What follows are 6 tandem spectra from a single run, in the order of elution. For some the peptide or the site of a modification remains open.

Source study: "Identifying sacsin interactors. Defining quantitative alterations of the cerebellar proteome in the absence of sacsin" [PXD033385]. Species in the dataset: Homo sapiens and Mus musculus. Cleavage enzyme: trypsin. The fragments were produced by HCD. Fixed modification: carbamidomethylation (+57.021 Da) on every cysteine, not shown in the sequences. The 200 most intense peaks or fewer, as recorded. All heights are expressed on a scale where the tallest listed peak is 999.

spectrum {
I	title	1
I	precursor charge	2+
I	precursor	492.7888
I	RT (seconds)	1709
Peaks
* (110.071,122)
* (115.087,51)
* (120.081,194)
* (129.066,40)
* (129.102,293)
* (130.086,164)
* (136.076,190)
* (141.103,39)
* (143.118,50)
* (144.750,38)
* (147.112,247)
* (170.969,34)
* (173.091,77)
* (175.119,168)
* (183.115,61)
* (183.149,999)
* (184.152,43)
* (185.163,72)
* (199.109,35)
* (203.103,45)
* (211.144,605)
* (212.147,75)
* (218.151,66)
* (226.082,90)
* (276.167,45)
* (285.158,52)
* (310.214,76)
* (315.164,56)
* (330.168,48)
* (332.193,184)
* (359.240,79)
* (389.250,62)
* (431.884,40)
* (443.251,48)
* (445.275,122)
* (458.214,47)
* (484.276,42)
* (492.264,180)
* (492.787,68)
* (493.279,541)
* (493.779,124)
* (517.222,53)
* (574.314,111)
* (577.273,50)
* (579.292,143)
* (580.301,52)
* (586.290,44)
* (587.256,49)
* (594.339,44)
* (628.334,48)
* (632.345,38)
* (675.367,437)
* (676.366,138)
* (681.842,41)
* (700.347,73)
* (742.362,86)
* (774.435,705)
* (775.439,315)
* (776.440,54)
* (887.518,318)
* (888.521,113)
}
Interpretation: PLVTEINAK - 99%
Mass error: -2.1 ppm
Ion assignments: 147.11 y1, 218.15 y2, 332.19 y3, 445.28 y4, 574.31 y5, 675.37 y6, 774.44 y7, 887.52 y8, 211.14 b2, 310.21 b3, 129.10 y1-H2O, 130.09 y1-NH3, 315.16 y3-NH3, 183.15 a2, 484.28 precursor-NH3²⁺, 492.79 precursor²⁺, 330.17 int VTE, 443.25 int LVTE, 184.15 a2+i, 212.15 b2+i, 676.37 y6+i, 775.44 y7+i, 776.44 y7+2i, 888.52 y8+i

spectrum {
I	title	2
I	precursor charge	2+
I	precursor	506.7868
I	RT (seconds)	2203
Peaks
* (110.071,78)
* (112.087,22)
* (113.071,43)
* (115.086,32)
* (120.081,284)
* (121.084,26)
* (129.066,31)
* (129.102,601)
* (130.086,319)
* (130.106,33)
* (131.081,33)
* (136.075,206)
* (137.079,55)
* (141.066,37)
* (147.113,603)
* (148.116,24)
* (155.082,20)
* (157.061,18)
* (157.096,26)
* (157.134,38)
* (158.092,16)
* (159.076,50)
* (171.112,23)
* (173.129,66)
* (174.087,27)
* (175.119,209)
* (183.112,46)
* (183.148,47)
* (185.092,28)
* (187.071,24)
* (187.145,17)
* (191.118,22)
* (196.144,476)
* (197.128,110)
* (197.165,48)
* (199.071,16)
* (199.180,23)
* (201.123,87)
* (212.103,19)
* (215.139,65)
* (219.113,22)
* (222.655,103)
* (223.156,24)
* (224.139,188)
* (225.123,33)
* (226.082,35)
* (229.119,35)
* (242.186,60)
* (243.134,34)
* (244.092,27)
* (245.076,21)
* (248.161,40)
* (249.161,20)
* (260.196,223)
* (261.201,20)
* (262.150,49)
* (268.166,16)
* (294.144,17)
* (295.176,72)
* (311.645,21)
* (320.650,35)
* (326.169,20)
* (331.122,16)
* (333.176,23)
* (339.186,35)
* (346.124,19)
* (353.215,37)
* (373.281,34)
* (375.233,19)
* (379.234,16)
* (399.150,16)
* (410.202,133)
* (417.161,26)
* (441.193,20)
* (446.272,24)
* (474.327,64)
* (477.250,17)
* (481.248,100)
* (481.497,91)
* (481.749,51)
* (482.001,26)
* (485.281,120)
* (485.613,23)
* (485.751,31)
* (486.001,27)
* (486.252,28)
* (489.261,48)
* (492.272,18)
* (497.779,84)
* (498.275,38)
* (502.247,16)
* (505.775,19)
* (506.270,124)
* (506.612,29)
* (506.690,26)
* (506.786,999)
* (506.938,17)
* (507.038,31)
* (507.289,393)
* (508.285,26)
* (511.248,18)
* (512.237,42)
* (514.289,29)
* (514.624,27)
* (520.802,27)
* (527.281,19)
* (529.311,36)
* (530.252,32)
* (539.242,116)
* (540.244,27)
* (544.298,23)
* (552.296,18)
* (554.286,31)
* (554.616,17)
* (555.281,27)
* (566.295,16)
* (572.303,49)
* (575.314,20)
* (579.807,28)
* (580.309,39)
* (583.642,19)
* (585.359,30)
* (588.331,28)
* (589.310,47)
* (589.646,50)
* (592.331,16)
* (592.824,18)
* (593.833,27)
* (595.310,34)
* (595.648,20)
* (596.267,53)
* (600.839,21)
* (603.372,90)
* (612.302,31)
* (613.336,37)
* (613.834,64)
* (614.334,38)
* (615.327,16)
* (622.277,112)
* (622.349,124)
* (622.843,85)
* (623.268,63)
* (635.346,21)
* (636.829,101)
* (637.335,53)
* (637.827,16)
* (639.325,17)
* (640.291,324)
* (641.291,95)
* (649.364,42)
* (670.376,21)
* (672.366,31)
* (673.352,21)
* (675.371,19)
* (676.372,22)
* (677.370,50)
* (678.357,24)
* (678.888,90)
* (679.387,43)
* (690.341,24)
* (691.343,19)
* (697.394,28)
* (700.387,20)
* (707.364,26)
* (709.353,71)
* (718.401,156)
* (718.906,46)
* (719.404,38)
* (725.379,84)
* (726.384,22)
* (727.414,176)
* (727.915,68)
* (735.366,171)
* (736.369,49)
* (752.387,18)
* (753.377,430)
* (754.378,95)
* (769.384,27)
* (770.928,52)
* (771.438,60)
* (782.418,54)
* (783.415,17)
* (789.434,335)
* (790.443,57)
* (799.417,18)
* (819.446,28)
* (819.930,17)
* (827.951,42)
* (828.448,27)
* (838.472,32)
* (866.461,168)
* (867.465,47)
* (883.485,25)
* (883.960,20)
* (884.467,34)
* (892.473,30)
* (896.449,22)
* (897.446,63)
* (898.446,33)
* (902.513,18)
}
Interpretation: unknown

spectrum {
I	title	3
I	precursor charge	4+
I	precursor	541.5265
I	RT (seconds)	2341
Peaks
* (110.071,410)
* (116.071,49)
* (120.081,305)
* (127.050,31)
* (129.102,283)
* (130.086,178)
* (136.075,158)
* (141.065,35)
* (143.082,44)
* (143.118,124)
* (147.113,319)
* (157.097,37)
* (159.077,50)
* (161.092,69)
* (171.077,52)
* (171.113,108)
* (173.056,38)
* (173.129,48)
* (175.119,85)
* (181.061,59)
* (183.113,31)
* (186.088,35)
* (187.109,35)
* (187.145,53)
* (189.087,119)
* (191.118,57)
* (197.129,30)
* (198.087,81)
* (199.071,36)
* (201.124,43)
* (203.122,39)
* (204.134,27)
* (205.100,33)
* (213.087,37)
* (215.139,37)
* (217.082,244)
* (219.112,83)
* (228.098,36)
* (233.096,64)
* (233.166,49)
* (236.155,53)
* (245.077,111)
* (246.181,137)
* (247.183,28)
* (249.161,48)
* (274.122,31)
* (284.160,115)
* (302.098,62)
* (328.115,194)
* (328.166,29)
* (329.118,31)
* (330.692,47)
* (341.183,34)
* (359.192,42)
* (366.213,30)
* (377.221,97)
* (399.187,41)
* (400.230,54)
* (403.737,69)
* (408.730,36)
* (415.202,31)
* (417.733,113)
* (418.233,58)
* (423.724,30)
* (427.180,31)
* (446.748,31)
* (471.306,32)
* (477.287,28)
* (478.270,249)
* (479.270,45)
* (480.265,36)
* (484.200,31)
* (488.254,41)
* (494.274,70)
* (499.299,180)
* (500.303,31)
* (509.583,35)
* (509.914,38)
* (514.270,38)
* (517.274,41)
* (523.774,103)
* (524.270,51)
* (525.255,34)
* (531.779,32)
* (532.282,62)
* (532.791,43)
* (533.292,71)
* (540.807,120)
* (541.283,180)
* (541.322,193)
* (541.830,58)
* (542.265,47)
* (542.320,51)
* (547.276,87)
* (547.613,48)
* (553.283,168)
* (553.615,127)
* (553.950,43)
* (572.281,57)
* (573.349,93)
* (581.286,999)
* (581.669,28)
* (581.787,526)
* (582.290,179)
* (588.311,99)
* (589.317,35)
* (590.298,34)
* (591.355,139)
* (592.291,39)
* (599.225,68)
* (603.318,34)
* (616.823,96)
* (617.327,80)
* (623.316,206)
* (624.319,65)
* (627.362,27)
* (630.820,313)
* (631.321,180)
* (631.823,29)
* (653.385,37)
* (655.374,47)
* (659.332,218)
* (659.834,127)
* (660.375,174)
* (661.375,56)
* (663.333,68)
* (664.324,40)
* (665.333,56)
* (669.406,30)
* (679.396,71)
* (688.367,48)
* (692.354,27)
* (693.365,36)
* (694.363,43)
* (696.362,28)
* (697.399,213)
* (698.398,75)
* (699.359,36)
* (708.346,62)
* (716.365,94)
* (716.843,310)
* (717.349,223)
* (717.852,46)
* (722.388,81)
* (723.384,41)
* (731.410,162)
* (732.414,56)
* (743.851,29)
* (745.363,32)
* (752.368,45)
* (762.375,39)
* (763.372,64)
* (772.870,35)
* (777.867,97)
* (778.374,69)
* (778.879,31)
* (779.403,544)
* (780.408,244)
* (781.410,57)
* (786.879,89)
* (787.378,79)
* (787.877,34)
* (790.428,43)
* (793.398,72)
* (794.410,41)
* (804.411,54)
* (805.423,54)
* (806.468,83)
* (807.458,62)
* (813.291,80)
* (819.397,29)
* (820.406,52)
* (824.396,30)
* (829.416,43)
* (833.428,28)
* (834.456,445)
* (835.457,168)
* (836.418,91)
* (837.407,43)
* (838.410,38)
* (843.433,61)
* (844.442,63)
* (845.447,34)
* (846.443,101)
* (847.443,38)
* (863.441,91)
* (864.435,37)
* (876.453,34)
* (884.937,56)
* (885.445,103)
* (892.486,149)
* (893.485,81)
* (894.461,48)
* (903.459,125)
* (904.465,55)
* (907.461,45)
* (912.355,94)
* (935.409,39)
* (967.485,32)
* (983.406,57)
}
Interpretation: GRVSVPTHPDDVGDAS[-18.0106]LTMVK - 90%
Mass error: -1.0 ppm
Ion assignments: 147.11 y1, 246.18 y2, 377.22 y3, 478.27 y4, 591.36 y5, 660.38 y6, 330.69 y6²⁺, 731.41 y7, 366.21 y7²⁺, 846.44 y8, 423.72 y8²⁺, 903.46 y9, 400.23 b4, 499.30 b5, 697.40 b7, 834.46 b8, 417.73 b8²⁺, 523.77 b10²⁺, 581.29 b11²⁺, 630.82 b12²⁺, 659.33 b13²⁺, 716.84 b14²⁺, 752.37 b15²⁺, 786.88 b16²⁺, 129.10 y1-H2O, 130.09 y1-NH3, 573.35 y5-H2O, 829.42 y8-NH3, 885.45 y9-H2O, 824.40 y16-NH3²⁺, 679.40 b7-H2O, 408.73 b8-H2O²⁺, 572.28 b11-H2O²⁺, 743.85 b15-NH3²⁺, 777.87 b16-H2O²⁺, 884.94 b18-H2O²⁺, 471.31 a5, 669.41 a7, 806.47 a8, 141.07 int AS[-18.0106], 157.10 int VG, 173.06 int GD, 183.11 int S[-18.0106]L, 187.11 int VS, 187.15 int LT-CO, 197.13 int VP, 205.10 int TM-CO, 213.09 int PD, 215.14 int LT, 233.10 int TM, 284.16 int SVP, 328.12 int PDD, 415.20 int S[-18.0106]LTM, 427.18 int PDDV, 110.07 imm(H), 247.18 y2+i, 329.12 int PDD+i, 418.23 b8²⁺+i, 479.27 y4+i, 500.30 b5+i, 581.79 b11²⁺+i, 582.29 b11²⁺+2i, 631.32 b12²⁺+i, 631.82 b12²⁺+2i, 659.83 b13²⁺+i, 661.38 y6+i, 698.40 b7+i, 717.35 b14²⁺+i, 717.85 b14²⁺+2i, 732.41 y7+i, 778.37 b16-H2O²⁺+i, 778.88 b16-H2O²⁺+2i, 787.38 b16²⁺+i, 787.88 b16²⁺+2i, 835.46 b8+i, 847.44 y8+i, 904.47 y9+i

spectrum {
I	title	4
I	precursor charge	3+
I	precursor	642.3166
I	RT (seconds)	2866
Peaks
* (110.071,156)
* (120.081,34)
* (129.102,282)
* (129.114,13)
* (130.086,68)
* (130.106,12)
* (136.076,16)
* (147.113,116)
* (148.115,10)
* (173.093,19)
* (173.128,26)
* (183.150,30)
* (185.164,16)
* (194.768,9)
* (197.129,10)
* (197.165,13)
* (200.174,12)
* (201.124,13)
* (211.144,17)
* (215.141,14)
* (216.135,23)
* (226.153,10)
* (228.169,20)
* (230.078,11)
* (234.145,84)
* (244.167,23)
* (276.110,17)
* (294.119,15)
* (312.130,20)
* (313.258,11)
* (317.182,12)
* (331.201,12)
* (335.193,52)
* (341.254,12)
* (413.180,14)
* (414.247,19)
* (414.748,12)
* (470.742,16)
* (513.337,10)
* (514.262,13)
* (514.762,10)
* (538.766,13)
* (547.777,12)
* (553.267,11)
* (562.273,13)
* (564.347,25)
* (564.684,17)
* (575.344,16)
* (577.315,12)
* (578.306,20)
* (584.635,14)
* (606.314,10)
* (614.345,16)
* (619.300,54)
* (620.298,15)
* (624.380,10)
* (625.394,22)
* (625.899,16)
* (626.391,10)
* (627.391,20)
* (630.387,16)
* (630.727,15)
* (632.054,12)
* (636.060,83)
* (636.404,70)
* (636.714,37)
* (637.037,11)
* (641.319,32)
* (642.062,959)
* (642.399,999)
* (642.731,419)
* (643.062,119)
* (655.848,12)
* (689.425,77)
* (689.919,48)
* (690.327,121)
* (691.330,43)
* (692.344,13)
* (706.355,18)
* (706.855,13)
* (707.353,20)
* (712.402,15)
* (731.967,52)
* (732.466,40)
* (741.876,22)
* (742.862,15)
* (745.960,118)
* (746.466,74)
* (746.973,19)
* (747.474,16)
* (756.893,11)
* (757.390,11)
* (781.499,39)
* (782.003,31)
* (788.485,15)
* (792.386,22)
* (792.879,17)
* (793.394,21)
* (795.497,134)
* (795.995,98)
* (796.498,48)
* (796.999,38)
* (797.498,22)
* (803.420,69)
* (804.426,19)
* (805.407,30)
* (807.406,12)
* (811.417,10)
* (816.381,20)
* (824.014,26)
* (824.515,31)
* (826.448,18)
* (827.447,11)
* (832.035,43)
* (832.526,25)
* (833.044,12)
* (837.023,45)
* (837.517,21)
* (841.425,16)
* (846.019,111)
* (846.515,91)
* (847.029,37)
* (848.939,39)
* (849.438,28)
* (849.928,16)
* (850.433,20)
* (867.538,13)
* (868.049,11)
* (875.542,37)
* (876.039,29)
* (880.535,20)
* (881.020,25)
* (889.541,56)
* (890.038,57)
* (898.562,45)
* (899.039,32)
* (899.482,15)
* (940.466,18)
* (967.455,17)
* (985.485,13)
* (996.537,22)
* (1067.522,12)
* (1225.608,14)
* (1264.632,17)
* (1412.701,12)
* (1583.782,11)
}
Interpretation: SSHTW[+15.9949]VALSHIAGLCNR - 90%
Mass error: -4.9 ppm
Ion assignments: 562.27 y4, 619.30 y5, 690.33 y6, 803.42 y7, 940.47 y8, 470.74 y8²⁺, 514.26 y9²⁺, 606.31 y11²⁺, 655.85 y12²⁺, 756.89 y13²⁺, 807.41 y14²⁺, 312.13 b3, 413.18 b4, 985.49 b9, 294.12 b3-H2O, 967.46 b9-H2O, 110.07 imm(H), 129.11 imm(R), 514.76 y9²⁺+i, 691.33 y6+i, 757.39 y13²⁺+i, 804.43 y7+i

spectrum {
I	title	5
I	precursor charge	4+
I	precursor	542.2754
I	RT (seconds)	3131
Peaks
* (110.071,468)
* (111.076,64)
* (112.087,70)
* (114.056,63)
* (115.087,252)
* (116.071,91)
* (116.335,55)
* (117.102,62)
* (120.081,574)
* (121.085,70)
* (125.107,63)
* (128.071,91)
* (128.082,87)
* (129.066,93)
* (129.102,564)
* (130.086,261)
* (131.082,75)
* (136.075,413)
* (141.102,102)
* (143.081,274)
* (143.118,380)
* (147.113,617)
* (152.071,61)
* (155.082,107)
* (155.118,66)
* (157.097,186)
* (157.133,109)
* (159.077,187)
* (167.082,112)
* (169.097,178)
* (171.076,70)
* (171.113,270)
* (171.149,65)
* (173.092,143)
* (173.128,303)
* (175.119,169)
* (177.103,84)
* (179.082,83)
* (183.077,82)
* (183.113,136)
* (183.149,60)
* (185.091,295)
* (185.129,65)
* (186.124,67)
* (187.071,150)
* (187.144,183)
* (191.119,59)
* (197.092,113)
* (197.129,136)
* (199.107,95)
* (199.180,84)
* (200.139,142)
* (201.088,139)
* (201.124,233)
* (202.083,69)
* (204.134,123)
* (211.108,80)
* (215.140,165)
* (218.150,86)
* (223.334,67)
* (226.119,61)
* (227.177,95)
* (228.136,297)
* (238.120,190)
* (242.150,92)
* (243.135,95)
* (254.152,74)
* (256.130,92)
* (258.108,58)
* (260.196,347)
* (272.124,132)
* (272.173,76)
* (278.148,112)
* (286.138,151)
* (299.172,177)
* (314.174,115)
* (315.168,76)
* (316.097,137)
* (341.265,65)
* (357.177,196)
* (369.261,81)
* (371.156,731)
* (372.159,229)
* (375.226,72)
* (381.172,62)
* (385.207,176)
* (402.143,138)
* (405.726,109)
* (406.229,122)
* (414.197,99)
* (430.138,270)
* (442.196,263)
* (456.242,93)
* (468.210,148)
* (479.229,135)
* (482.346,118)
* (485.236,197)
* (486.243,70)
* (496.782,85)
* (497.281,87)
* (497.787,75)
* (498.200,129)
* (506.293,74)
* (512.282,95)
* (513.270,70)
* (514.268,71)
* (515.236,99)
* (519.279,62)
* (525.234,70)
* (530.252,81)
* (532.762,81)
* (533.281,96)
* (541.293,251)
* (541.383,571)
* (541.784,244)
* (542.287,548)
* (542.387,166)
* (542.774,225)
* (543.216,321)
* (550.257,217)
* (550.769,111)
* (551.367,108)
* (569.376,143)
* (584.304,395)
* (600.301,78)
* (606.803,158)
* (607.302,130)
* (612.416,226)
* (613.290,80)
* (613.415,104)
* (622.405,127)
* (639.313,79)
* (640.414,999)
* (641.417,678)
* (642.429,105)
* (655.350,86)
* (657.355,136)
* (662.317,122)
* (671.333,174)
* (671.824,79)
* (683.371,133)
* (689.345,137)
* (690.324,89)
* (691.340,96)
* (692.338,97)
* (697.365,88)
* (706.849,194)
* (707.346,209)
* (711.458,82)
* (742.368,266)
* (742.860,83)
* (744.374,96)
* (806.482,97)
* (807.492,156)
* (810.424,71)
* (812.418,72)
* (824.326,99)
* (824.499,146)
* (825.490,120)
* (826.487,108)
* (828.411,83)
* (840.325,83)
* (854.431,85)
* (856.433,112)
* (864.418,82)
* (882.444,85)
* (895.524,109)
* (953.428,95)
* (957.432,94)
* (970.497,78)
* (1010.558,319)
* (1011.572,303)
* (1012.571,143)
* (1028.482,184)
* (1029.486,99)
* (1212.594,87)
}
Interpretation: VQAVDAVAAELAAEHYH[+15.9949]DIK - 35%; else VQAVDAVAAELAAEH[+15.9949]YHDIK - 25%
The site of the modification is ambiguous.
Ion assignments (best match): 147.11 y1, 260.20 y2, 375.23 y3, 691.34 y5, 828.41 y6, 957.43 y7, 479.23 y7²⁺, 1028.48 y8, 550.26 y9²⁺, 1212.59 y10, 606.80 y10²⁺, 671.33 y11²⁺, 706.85 y12²⁺, 742.37 y13²⁺, 228.14 b2, 299.17 b3, 513.27 b5, 584.30 b6, 683.37 b7, 129.10 y1-H2O, 130.09 y1-NH3, 256.13 y4-NH3²⁺, 662.32 y11-H2O²⁺, 211.11 b2-NH3, 200.14 a2, 242.15 int AVA, 272.12 int AAE, 286.14 int AVD, 314.17 int AEL, 357.18 int AVDA, 385.21 int VDAV, 414.20 int QAVD, 110.07 imm(H), 136.08 imm(Y), 111.08 imm(H)+i, 607.30 y10²⁺+i, 707.35 y12²⁺+i, 1029.49 y8+i

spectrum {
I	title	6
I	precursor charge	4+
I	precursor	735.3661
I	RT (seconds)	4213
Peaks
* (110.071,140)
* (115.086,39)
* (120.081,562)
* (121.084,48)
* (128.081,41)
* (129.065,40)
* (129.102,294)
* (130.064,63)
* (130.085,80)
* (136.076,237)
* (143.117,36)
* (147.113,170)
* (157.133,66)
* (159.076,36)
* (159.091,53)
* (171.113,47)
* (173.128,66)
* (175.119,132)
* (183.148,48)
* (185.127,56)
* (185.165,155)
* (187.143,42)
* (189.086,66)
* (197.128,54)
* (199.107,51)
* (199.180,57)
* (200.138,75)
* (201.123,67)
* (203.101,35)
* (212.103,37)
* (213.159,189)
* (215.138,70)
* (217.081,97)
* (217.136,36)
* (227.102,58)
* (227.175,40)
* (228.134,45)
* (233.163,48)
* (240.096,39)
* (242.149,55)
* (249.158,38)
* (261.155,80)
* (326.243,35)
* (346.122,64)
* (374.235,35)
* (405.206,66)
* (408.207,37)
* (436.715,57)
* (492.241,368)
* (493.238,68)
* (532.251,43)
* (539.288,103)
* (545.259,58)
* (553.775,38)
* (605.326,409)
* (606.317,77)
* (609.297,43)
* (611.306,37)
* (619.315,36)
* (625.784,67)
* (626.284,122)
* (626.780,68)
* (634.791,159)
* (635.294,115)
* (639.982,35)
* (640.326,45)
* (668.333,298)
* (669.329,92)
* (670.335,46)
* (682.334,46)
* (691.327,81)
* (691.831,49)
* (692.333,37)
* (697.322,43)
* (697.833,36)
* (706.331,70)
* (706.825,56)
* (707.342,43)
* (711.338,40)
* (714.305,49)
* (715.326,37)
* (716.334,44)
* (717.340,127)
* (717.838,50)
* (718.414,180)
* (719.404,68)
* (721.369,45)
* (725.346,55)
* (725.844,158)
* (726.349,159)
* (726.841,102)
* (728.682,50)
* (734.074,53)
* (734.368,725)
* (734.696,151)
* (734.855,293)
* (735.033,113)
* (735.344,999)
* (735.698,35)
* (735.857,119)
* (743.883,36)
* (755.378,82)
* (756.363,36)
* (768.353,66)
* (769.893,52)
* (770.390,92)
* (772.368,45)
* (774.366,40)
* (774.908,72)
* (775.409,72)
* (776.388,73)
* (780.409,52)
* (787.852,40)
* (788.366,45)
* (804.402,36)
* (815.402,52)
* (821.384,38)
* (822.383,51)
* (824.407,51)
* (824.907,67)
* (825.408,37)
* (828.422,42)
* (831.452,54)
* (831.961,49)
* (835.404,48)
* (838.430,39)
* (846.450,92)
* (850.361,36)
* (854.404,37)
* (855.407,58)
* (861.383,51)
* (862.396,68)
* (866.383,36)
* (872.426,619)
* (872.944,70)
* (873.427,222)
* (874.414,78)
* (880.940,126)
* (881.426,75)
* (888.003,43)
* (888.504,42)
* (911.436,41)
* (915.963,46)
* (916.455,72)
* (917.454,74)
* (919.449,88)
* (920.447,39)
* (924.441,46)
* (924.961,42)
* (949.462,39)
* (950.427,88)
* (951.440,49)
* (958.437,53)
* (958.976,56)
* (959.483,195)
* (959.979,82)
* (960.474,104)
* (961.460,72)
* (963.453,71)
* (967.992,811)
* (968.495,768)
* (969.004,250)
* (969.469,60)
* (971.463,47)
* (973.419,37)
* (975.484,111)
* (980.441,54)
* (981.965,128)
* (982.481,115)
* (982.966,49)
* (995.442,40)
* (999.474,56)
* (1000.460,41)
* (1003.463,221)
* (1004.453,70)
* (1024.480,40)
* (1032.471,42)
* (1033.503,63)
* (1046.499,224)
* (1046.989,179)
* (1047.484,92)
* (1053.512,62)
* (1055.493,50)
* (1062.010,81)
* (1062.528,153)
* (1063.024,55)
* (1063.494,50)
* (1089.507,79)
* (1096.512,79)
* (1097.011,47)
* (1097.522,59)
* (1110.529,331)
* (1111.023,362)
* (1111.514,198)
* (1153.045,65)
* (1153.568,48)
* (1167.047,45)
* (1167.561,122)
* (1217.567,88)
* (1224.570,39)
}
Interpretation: RGLPDEFGMPYDRILSDEQLLSTER via the M+1 peak - 99%
Ion assignments: 175.12 y1, 405.21 y3, 492.24 y4, 605.33 y5, 718.41 y6, 846.45 y7, 780.41 y13²⁺, 919.45 y15²⁺, 967.99 y16²⁺, 1033.50 y17²⁺, 1062.01 y18²⁺, 539.29 b5, 668.33 b6, 815.40 b7, 408.21 b7²⁺, 872.43 b8, 436.72 b8²⁺, 1003.46 b9, 824.41 b14²⁺, 880.94 b15²⁺, 924.44 b16²⁺, 981.97 b17²⁺, 1046.50 b18²⁺, 1110.53 b19²⁺, 1167.05 b20²⁺, 958.98 y16-H2O²⁺, 959.48 y16-NH3²⁺, 1053.51 y18-NH3²⁺, 854.40 b8-H2O, 855.41 b8-NH3, 493.24 b9-H2O²⁺, 143.12 int GL-CO, 171.11 int GL, 173.13 int LS-CO, 189.09 int ST, 199.18 int IL-CO, 201.12 int LS, 227.18 int IL, 242.15 int QL, 532.25 int PYDR, 120.08 imm(F), 136.08 imm(Y), 121.08 imm(F)+i, 824.91 b14²⁺+i, 825.41 b14²⁺+2i, 873.43 b8+i, 959.98 y16-NH3²⁺+i, 960.47 y16-NH3²⁺+2i, 968.50 y16²⁺+i, 969.00 y16²⁺+2i, 1111.02 b19²⁺+i